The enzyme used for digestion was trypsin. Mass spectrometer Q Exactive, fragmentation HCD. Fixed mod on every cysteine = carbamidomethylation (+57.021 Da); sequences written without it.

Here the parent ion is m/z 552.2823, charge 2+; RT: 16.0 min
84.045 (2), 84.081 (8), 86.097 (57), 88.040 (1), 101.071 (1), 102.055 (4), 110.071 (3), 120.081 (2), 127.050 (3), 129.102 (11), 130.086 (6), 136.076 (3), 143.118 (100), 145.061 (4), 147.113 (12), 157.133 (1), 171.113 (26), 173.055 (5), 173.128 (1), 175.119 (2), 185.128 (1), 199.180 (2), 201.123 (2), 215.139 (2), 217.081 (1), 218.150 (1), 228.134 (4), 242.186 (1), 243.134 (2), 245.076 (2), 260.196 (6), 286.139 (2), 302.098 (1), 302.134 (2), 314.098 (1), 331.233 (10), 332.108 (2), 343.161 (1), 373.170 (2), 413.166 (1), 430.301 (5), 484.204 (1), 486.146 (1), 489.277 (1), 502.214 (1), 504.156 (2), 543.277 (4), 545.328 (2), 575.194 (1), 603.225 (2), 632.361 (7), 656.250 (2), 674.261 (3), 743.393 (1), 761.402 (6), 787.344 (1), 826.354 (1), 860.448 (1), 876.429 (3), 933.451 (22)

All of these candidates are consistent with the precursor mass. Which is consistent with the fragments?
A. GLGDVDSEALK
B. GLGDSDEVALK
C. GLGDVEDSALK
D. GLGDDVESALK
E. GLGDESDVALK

GLGDESDVALK, labeled E. Matched b and y ions stand at 9 for A, 11 for B, 9 for C, 9 for D and 13 for E.

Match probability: 99%
Fragment matches:
147.113: y1
260.196: y2
331.233: y3
430.301: y4
545.328: y5
632.361: y6
761.402: y7
876.429: y8
933.451: y9
171.113: b2
228.134: b3
343.161: b4
674.261: b7
129.102: y1-H2O
130.086: y1-NH3
242.186: y2-H2O
743.393: y7-H2O
656.250: b7-H2O
826.354: b9-H2O
143.118: a2
543.277: parent-H2O^2
145.061: GD-CO internal
157.133: AL-CO internal
173.055: GD internal
185.128: AL internal
217.081: ES internal
245.076: DE internal
286.139: LGD internal
302.098: GDE internal
302.134: SDV internal
314.098: DES-H2O internal
332.108: DES internal
373.170: SDVA internal
84.045: imm. E-H2O
84.081: imm. K-NH3
86.097: imm. L/I
88.040: imm. D
102.055: imm. E